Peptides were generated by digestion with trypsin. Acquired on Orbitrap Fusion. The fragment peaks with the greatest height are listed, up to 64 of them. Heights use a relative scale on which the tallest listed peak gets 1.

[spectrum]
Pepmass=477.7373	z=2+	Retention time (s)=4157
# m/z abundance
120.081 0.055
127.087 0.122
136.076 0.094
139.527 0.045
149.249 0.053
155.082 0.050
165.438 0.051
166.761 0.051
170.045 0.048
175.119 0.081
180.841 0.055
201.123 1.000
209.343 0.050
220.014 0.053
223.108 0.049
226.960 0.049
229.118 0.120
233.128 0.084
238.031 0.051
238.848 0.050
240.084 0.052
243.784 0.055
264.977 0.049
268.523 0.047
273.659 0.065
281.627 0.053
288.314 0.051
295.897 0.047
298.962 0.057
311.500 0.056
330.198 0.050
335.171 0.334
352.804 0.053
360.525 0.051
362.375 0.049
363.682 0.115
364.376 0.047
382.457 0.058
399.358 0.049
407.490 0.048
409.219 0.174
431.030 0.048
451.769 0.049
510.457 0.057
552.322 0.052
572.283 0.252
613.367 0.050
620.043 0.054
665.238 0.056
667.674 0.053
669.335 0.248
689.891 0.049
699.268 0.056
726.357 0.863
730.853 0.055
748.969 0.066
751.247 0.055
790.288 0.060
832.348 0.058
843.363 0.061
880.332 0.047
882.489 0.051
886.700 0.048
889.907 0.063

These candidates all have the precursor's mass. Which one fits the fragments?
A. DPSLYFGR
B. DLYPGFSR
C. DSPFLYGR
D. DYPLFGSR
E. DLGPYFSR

DLGPYFSR, candidate E. Counting the matched b and y ions gives 1 for A, 5 for B, 1 for C, 1 for D and 8 for E.

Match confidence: very strong
Peak assignments:
imm F	120.081
internal GP-CO	127.087
imm Y	136.076
internal GP	155.082
y1	175.119
a2	201.123
b2	229.118
y5²⁺	335.171
y6²⁺	363.682
y3	409.219
y4	572.283
y5	669.335
y6	726.357